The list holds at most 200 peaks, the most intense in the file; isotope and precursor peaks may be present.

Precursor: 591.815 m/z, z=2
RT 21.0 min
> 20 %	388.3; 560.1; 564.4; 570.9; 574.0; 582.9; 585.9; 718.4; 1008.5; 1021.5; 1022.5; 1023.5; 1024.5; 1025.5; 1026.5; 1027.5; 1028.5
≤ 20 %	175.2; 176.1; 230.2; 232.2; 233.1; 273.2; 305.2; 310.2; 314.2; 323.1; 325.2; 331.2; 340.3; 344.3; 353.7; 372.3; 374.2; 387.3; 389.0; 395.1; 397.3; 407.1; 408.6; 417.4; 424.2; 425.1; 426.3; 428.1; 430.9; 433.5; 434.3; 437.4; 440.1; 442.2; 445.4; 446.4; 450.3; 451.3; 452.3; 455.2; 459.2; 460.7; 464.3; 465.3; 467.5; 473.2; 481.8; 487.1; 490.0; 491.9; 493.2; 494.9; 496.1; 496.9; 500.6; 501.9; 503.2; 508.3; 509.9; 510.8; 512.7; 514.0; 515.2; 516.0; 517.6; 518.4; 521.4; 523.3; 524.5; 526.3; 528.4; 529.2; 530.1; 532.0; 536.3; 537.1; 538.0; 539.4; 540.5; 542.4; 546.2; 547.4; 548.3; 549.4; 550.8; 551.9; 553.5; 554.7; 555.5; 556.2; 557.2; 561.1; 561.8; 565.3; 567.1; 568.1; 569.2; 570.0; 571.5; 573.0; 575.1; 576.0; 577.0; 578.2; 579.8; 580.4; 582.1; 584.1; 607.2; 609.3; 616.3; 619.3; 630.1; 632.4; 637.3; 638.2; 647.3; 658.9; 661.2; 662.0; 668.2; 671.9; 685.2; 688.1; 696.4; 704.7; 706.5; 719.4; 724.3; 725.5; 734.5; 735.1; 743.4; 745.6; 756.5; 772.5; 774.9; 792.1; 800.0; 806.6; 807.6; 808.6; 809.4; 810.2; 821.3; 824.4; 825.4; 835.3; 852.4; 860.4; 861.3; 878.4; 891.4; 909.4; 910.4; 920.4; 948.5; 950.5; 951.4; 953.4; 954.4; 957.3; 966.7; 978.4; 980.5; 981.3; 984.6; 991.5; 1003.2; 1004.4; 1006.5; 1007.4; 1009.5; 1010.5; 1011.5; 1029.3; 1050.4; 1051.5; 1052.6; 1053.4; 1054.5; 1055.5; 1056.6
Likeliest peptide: [TMTpro]-C[Carbamidomethyl]ATSQGVR
Probability correct: 90%
Modifications: a TMTpro tag on the N-terminus and carbamidomethylation on C1 | Intensity explained: 17% | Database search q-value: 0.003 | Order taken from the database: none
Peak assignments: 175.2 y1, 314.2 y3-NH3, 331.2 y3, 459.2 y4, 465.3 b1, 508.3 a2, 536.3 b2, 546.2 y5, 547.4 y5+i, 582.9 precursor-H2O²⁺, 609.3 a3, 637.3 b3, 638.2 b3+i, 647.3 y6, 718.4 y7, 719.4 y7+i, 724.3 b4, 852.4 b5, 909.4 b6, 910.4 b6+i, 1008.5 b7, 1009.5 b7+i

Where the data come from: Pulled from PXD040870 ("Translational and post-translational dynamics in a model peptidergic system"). Organism of origin: Rattus norvegicus. Proteins were digested with trypsin. The instrument in this experiment was Orbitrap Fusion Lumos; ions were fragmented by CID. The fragment scans are low resolution (about ±0.5 m/z).